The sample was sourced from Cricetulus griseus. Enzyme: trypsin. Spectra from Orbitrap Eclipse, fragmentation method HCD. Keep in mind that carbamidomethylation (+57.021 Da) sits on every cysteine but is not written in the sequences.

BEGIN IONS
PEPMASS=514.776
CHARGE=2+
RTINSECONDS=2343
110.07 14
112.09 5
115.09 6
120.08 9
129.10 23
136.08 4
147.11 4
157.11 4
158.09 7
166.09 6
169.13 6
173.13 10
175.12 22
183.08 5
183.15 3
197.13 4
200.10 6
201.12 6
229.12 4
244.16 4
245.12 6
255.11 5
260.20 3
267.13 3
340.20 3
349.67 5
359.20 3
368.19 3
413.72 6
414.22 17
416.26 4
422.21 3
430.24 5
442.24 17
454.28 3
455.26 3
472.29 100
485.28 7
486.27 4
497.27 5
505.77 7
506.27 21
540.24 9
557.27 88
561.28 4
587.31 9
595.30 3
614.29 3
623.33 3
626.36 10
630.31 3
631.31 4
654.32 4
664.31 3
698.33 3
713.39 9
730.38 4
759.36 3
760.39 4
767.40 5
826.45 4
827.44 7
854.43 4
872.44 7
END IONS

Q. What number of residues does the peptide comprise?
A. Length: 9 residues.

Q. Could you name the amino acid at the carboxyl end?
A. R, arginine.

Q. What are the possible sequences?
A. RLGDDPLSR - near certain

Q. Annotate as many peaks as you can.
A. y4 472.29; b5 557.27; y1 175.12; precursor-NH3²⁺ 506.27; b4 442.24; internal LS-CO 173.13; y5 587.31; b5-NH3 540.24; precursor-H2O²⁺ 505.77; y1-NH3 158.09; y8 872.44; internal LS 201.12; y2-NH3 245.12; b7 767.40; imm. R-NH3 112.09; y1-H2O 157.11; b8 854.43; b6 654.32; y4-NH3 455.26; y7 759.36; y4-H2O 454.28
Probable second peptide in the scan: QPAGPQHISPVAPSR [z=3] - y3 359.20; y4 430.24; y6 626.36; y7 713.39